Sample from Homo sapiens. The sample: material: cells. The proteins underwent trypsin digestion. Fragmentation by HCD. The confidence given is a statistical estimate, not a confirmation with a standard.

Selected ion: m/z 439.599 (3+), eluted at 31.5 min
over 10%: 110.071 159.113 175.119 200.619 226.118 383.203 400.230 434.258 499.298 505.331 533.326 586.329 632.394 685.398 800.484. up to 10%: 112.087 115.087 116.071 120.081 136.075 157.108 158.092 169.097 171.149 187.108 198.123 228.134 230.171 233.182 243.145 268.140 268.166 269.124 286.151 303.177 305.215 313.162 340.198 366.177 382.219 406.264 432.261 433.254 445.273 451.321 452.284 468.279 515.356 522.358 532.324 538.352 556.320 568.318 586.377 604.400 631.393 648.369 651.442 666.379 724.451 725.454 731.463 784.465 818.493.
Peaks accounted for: 112.087 imm. R-NH3, 157.108 y1-H2O, 158.092 y1-NH3, 159.113 internal-VS-CO, 169.097 internal-VS-H2O, 175.119 y1, 187.108 internal-VS, 198.123 internal-PQ-CO, 200.619 y3++, 226.118 internal-PQ, 286.151 y2-NH3, 303.177 y2, 305.215 intact tag, 382.219 y3-H2O, 383.203 y3-NH3, 400.230 y3, 406.264 a1, 434.258 b1, 499.298 y4, 505.331 a2, 533.326 b2, 568.318 y5-H2O, 586.329 y5, 604.400 a3, 632.394 b3, 685.398 y6, 731.463 b4, 784.465 y7, 800.484 b5-H2O, 818.493 b5
Candidate sequences: {"(+304.21)-EVVVSVPQR": 0.99}
Mods: a TMTpro tag on the N-terminus
Formula: C52[13C]7H102N14[15N]2O17
Matched intensity: 85%
Protein match: Nuclear pore membrane glycoprotein 210 (NUP210, Q8TEM1)
Protein positions: 1548-1556
Measured neutral mass: 1315.775 Da
Order not fixed by the main ion series: none